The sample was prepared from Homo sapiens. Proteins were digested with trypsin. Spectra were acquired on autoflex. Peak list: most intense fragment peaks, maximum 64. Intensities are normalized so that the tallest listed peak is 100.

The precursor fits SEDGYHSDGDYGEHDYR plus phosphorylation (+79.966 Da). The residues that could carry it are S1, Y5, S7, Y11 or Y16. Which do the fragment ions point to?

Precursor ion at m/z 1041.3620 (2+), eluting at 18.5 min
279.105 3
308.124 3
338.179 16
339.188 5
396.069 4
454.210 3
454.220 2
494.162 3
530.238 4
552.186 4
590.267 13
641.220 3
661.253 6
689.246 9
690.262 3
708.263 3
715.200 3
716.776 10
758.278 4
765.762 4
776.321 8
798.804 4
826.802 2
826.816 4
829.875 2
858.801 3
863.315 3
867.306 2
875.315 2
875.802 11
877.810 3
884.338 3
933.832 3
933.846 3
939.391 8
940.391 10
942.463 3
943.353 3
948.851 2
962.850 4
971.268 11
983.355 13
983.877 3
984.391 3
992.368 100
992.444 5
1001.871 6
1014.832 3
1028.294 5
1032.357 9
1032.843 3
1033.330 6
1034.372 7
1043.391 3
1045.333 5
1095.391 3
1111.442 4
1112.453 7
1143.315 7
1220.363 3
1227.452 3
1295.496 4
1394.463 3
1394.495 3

Position of the modification: S7. Written out: SEDGYHS(+79.97)DGDYGEHDYR. Checked against b_5 at 552.186, b_6 at 689.246 and y_12^2 at 765.762: S7 fits, no fit for Y5. What is seen for y_7 at 939.391, b_8 at 971.268 and b_10 at 1143.315 fits S7 and does not fit Y11. S7, not S1, is consistent with b_6 at 689.246, y_12^2 at 765.762 and y_14^2 at 875.802.

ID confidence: near certain, 99%
Assignments:
- parent-H3PO4^2, 992.368
- y_2, 338.179
- y_4, 590.267
- b_8, 971.268
- y_14^2, 875.802
- y_12-H3PO4^2, 716.776
- y_7 iso1, 940.391
- parent-H2O^2, 1032.357
- b_6, 689.246
- y_7, 939.391
- y_6, 776.321
- b_10, 1143.315
- a_6, 661.253
- b_9, 1028.294
- b_10-H3PO4, 1045.333
- y_12^2, 765.762
- y_9, 1111.442
- y_11-H3PO4, 1295.496
- y_14-H3PO4^2, 826.816
- b_7-H3PO4, 758.278
- b_5, 552.186
- y_15-H3PO4^2, 884.338
- b_13-H3PO4, 1394.463
- parent-NH3^2, 1032.843
- y_16-H3PO4^2, 948.851